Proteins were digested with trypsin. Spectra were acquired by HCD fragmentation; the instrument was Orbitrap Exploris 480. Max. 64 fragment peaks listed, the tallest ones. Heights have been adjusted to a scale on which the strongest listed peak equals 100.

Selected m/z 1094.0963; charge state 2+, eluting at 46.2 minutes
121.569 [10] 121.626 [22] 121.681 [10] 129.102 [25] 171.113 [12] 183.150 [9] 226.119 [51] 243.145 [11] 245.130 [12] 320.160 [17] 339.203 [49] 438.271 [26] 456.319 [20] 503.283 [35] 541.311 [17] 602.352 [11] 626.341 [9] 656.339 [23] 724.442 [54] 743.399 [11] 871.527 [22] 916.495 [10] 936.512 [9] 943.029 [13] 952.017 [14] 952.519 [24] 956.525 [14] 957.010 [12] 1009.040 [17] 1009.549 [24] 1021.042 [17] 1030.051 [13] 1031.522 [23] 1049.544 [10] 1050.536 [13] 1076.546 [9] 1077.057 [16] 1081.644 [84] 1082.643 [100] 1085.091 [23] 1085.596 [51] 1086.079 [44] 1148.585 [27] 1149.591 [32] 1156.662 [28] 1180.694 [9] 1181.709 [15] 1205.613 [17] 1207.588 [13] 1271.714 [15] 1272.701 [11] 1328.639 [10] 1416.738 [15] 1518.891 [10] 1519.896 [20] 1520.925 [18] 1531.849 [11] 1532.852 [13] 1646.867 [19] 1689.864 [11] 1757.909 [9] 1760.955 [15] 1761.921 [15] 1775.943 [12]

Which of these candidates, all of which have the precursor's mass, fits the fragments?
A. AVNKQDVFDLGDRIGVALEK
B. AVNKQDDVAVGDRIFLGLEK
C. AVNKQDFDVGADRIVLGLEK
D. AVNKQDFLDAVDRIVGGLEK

Option D.

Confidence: 99%
Labelled peaks: 129.10 [y1-H2O], 171.11 [b2], 503.28 [y5], 541.31 [b5], 602.35 [y6], 656.34 [b6], 871.53 [y8], 916.50 [b8], 943.03 [y17-H2O++], 952.02 [y17++], 952.52 [y17++ isotope], 956.53 [b18++], 1009.04 [y18++], 1009.55 [y18++ isotope], 1021.04 [b19++], 1031.52 [b9], 1085.09 [parent-H2O++], 1085.60 [parent-NH3++], 1156.66 [y11], 1271.71 [y12], 1531.85 [y14], 1532.85 [y14 isotope], 1646.87 [y15], 1757.91 [y16-NH3]